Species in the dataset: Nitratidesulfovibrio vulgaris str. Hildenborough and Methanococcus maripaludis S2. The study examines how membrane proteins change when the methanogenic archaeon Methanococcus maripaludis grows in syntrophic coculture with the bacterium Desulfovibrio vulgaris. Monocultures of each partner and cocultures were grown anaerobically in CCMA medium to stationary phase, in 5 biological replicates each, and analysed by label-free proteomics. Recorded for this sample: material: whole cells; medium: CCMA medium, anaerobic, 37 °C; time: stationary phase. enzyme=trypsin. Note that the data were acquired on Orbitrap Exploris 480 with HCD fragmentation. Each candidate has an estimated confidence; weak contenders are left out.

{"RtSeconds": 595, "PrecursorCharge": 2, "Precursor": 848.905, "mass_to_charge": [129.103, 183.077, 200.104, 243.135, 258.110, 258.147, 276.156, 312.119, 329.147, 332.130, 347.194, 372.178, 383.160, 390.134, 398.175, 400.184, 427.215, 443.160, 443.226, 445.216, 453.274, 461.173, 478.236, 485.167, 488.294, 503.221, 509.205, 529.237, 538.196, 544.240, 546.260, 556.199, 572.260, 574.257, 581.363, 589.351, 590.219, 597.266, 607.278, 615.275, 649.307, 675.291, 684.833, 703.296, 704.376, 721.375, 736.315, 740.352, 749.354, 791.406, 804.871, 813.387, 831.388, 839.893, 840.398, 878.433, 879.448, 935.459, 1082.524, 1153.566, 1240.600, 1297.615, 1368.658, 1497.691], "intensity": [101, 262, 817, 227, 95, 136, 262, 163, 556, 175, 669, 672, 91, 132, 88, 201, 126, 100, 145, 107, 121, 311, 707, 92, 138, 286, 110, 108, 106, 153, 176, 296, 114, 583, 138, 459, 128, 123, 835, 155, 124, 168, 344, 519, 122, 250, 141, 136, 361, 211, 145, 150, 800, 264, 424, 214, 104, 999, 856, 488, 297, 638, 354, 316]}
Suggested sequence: AQEAGSAFGSSDTGAGRK
ID confidence: near certain
Mods: none
Calculated monoisotopic mass: 1695.7812 Da
Species: Nitratidesulfovibrio vulgaris
Observed mass: 1695.795 Da
Stretches of unproven order: G14-K18
Ions assigned: 129.10 [y1-H2O], 183.08 [b2-NH3], 200.10 [b2], 258.11 [QE internal], 312.12 [b3-NH3], 329.15 [b3], 383.16 [b4-NH3], 400.18 [b4], 488.29 [y5], 544.24 [b6], 589.35 [y6], 597.27 [b7-H2O], 615.28 [b7], 649.31 [y14^2], 684.83 [y15^2], 704.38 [y7], 740.35 [y16-H2O^2], 749.35 [y16^2], 791.41 [y8], 804.87 [y17-NH3^2], 813.39 [y17^2], 839.89 [prec-H2O^2], 840.40 [prec-NH3^2], 878.43 [y9], 935.46 [y10], 1082.52 [y11], 1153.57 [y12], 1240.60 [y13], 1297.62 [y14], 1368.66 [y15], 1497.69 [y16]